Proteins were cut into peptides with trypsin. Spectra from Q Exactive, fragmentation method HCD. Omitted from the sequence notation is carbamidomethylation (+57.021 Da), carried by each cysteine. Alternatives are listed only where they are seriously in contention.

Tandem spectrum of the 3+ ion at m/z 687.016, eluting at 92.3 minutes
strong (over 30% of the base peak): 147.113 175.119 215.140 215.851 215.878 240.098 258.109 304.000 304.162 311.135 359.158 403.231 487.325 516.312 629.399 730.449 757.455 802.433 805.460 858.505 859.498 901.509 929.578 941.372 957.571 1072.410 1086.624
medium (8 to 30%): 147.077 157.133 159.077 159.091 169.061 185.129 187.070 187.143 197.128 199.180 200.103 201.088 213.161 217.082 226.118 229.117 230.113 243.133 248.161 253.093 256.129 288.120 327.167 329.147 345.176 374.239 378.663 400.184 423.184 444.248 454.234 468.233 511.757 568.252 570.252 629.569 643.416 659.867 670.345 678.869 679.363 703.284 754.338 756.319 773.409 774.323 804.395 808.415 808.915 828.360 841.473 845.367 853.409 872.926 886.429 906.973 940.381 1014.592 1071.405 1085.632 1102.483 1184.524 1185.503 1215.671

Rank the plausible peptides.
* EQAADTSAAQEVTQLLVER [99%]

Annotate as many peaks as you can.
ion	m/z
y1+	175.119
a2+	230.113
b2-H2O+	240.098
b2+	258.109
ADT internal	288.120
y2+	304.162
b3-H2O+	311.135
b3+	329.147
AADT internal	359.158
b4+	400.184
y3+	403.231
y4+	516.312
y5+	629.399
y12++	678.869
b7+	703.284
b8-H2O+	756.319
y6+	757.455
b8+	774.323
y7-NH3+	841.473
b9+	845.367
y7+	858.505
y8+	957.571
y9+	1086.624
b11+	1102.483
b12-NH3+	1184.524

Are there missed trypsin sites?
There are none.

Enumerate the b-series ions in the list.
b2, b3, b4, b7, b8, b9 and b11.